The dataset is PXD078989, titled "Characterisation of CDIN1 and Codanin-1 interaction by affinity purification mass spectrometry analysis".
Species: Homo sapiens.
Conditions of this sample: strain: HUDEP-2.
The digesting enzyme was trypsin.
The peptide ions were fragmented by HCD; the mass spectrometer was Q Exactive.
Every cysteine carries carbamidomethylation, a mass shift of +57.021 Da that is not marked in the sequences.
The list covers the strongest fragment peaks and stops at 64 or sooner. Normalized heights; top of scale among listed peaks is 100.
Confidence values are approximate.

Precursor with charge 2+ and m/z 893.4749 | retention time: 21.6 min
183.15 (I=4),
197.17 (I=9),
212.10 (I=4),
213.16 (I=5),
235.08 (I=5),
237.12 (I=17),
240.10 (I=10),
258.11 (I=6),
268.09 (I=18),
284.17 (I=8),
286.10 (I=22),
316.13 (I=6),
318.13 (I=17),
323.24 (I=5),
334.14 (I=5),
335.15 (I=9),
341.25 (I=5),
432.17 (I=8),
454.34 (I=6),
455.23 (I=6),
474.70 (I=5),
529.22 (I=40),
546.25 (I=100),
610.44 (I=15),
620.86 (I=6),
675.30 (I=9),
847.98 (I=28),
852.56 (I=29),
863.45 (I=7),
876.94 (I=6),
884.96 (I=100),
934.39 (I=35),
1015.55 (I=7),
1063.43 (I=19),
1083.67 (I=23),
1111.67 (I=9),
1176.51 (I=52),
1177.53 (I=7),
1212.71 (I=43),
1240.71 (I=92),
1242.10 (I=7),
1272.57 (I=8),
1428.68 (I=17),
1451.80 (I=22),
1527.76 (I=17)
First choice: KIVLRLECVEPNCR - 0.99
Calculated monoisotopic mass: 1784.9389 Da | Mass error: -2.1 ppm | Cleavages seen: 8 of 13 | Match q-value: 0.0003 | Precursor neutral mass: 1784.935 Da | Residues the ladder does not order: K1-V3, C8-V9, P11-N12, C13-R14
Ions assigned:
183.15 (I=4) ?,
197.17 (I=9) ?,
212.10 (I=4) int PN,
213.16 (I=5) int IV,
235.08 (I=5) ?,
237.12 (I=17) ?,
240.10 (I=10) ?,
258.11 (I=6) ?,
268.09 (I=18) ?,
284.17 (I=8) ?,
286.10 (I=22) ?,
316.13 (I=6) ?,
318.13 (I=17) y2-NH3,
323.24 (I=5) b3-H2O,
334.14 (I=5) ?,
335.15 (I=9) y2,
341.25 (I=5) b3,
432.17 (I=8) y3-NH3,
454.34 (I=6) b4,
455.23 (I=6) ?,
474.70 (I=5) ?,
529.22 (I=40) y4-NH3,
546.25 (I=100) y4,
610.44 (I=15) b5,
620.86 (I=6) b10(2+),
675.30 (I=9) y5,
847.98 (I=28) ?,
852.56 (I=29) b7,
863.45 (I=7) ?,
876.94 (I=6) ?,
884.96 (I=100) prec-NH3(2+),
934.39 (I=35) y7,
1015.55 (I=7) ?,
1063.43 (I=19) y8,
1083.67 (I=23) a9,
1111.67 (I=9) b9,
1176.51 (I=52) y9,
1177.53 (I=7) ?,
1212.71 (I=43) a10,
1240.71 (I=92) b10,
1242.10 (I=7) ?,
1272.57 (I=8) ?,
1428.68 (I=17) y11-NH3,
1451.80 (I=22) b12,
1527.76 (I=17) y12-NH3